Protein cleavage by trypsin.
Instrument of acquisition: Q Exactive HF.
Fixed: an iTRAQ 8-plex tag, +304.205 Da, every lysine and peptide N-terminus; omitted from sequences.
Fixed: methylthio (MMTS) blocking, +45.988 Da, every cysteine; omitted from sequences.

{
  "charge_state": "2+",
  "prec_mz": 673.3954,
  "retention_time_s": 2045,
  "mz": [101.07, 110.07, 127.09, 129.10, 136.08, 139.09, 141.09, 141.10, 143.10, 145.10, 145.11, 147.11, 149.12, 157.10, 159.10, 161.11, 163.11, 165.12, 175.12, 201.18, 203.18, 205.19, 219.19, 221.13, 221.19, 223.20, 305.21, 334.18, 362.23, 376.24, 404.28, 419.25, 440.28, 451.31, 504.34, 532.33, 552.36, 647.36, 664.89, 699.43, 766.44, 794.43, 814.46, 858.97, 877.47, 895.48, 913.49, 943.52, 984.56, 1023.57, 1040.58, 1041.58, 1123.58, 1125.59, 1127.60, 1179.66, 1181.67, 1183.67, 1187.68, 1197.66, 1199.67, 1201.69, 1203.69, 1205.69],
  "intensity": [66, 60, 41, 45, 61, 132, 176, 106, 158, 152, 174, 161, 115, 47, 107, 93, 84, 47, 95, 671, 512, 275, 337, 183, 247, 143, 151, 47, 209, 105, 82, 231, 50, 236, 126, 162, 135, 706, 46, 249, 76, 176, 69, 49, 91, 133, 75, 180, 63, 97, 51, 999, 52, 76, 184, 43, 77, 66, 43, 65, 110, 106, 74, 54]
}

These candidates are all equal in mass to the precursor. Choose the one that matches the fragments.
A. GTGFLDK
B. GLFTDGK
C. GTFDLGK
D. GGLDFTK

D. b and y ions with a match: 4 for A, 4 for B, 4 for C and 11 for D.

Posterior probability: 0.90
Peak assignments:
* 451.31 = y1
* 552.36 = y2
* 699.43 = y3
* 814.46 = y4
* 984.56 = y6
* 362.23 = b1
* 419.25 = b2
* 532.33 = b3
* 647.36 = b4
* 794.43 = b5
* 895.48 = b6
* 877.47 = b6-H2O
* 504.34 = a3
* 766.44 = a5
* 305.21 = intact tag